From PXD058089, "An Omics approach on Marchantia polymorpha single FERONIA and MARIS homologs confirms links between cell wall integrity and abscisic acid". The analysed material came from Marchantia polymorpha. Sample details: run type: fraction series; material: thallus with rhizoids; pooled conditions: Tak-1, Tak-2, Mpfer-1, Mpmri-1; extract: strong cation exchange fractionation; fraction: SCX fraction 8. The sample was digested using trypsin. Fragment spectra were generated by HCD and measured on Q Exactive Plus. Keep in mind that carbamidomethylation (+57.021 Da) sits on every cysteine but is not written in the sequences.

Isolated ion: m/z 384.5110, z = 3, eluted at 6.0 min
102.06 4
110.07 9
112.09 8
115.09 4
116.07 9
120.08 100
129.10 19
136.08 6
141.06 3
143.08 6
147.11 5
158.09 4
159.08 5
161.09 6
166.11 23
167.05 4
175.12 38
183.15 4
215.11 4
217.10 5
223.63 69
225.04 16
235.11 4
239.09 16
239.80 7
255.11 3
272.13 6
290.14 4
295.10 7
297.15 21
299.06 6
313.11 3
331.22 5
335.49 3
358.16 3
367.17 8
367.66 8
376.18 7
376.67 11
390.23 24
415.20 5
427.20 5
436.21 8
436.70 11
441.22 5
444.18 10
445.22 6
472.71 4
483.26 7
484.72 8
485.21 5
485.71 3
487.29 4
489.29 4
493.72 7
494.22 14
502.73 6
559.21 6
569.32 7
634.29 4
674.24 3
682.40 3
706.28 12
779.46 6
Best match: FDGDRDDRR 95%
Mods: none
Formula: C45H70N18O18
Calculated mass: 1150.5115 Da
Mass error: -0.3 ppm
Matched intensity: 55%
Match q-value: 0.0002
Organism: Marchantia polymorpha
Precursor neutral mass: 1150.511 Da
Stretches of unproven order: G3-D6
Peaks accounted for: 112.09 immonium R-NH3, 120.08 immonium F, 158.09 y(1)-NH3, 166.11 y(2)^2+, 175.12 y(1), 215.11 y(3)-NH3^2+, 223.63 y(3)^2+, 235.11 a(2), 272.13 y(4)-H2O^2+, 297.15 y(7)^3+, 331.22 y(2), 335.49 y(8)^3+, 436.21 y(7)-H2O^2+, 436.70 y(7)-NH3^2+, 444.18 int(DGDR), 445.22 y(7)^2+, 493.72 y(8)-H2O^2+, 494.22 y(8)-NH3^2+, 502.73 y(8)^2+, 706.28 b(6)